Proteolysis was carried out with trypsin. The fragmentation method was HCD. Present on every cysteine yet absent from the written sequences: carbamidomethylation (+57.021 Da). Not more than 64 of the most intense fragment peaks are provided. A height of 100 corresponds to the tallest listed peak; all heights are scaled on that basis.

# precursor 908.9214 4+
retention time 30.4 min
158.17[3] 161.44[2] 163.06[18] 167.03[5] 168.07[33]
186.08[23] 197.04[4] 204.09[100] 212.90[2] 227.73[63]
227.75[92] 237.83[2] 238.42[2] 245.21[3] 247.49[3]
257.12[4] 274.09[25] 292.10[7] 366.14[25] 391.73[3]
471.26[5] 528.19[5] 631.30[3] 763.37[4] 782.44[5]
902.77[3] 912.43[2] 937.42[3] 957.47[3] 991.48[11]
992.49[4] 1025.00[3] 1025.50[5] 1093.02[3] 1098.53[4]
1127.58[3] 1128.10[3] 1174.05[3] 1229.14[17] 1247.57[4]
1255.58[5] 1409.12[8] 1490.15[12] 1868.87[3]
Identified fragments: none
Likeliest peptide: not identified
Measured neutral mass: 3631.656 Da